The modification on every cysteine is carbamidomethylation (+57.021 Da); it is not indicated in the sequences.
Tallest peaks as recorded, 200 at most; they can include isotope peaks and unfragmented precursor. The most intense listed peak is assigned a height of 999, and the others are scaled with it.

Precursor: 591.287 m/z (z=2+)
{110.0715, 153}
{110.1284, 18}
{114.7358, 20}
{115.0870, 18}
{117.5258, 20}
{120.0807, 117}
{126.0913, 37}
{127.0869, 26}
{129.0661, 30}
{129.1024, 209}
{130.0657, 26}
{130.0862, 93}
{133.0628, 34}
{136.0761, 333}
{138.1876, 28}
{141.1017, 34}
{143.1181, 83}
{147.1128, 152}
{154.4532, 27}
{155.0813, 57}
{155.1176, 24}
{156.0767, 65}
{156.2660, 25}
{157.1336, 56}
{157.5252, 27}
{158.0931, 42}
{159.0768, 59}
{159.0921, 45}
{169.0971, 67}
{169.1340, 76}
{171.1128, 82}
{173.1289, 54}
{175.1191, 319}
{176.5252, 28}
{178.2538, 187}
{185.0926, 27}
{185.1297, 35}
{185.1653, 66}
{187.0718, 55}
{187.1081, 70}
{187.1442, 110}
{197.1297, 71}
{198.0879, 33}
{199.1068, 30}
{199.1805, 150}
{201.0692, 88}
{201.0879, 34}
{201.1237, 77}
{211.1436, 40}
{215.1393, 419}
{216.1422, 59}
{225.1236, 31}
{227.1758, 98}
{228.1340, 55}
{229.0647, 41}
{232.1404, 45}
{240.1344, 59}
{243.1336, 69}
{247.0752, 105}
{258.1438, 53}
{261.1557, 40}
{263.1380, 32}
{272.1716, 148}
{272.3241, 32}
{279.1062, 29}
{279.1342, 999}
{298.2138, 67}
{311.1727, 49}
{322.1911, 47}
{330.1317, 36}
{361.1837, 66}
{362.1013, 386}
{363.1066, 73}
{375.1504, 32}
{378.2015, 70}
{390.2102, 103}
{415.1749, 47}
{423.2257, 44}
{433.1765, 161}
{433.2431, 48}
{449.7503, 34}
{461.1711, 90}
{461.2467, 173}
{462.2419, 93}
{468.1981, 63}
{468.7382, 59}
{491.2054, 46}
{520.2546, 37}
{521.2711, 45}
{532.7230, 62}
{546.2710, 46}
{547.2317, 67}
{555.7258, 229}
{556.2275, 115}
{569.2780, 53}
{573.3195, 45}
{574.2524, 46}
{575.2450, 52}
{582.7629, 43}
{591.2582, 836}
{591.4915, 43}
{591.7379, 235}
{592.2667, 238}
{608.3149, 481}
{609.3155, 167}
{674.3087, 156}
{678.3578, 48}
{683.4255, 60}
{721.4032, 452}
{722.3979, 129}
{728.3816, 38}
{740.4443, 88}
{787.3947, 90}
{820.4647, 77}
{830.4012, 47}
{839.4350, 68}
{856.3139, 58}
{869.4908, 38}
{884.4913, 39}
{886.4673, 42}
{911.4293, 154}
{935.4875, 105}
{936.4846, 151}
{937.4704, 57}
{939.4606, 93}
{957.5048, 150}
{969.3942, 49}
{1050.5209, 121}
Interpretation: MDDVIFAGSAR
ID confidence: high, 99%
Also possible: -
Mods: none | Elemental formula: C50H80N14O17S | Calculated monoisotopic mass: 1180.5547 Da | Explained intensity: 24% | Observed mass: 1180.559 Da | Stretches of unproven order: G8-A10
Annotation: imm F 120.0807 | y1-NH3 158.0931 | y1 175.1191 | b2-H2O 229.0647 | b2 247.0752 | DDV internal 330.1317 | b3 362.1013 | b3 iso1 363.1066 | y4 390.2102 | a4 433.1765 | b4 461.1711 | y5 461.2467 | b5 574.2524 | y6 608.3149 | y6 iso1 609.3155 | y7 721.4032 | y8 820.4647 | y9 935.4875 | y10 1050.5209

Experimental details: This sample is of Moorella thermoacetica ATCC 39073 origin. Recorded for this sample: strain: ATCC 39073. The proteins were cleaved with trypsin. Data were collected with HCD fragmentation on Orbitrap Fusion Lumos.